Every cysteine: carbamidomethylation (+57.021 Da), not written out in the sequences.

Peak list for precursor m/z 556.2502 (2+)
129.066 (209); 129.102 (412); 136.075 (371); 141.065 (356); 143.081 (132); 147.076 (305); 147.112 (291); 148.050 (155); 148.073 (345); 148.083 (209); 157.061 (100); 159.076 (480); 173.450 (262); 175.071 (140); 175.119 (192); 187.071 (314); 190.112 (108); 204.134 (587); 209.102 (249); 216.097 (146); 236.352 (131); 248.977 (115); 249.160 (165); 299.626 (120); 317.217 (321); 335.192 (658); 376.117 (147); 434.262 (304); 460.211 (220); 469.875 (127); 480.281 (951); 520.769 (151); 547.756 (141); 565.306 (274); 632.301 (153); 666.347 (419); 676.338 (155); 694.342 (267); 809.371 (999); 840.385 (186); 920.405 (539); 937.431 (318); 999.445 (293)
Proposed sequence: SSQDEMVSTK
Estimated confidence: 0.99
Modified residues: none
Formula: C43H74N12O20S
Precursor error: -0.4 ppm
Bonds covered: 7 of 9
Protein's organism: Homo sapiens
Observed mass: 1110.486 Da
Explained peaks: 147.112 = y1 +K | 335.192 = y3 +ST | 434.262 = y4 +V | 565.306 = y5 +M | 694.342 = y6 +E | 809.371 = y7 +D | 937.431 = y8 +Q | 175.071 = b2 +SS | 129.102 = y1-18 | 676.338 = y6-18 | 920.405 = y8-17 | 460.211 = y8-18^2+ | 157.061 = b2-18 | 147.076 = a2 | 376.117 = internal-DEM

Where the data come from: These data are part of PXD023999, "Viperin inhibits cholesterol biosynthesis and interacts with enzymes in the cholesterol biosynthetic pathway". The material is from Homo sapiens. The sample: strain: HEK293T; material: cells; genotype: 3x-FLAG-viperin overexpression; treatment: anti-FLAG pull-down; extract: anti-FLAG immunoprecipitation. Digest: trypsin. The spectra come from Orbitrap Fusion, and fragmentation was by HCD.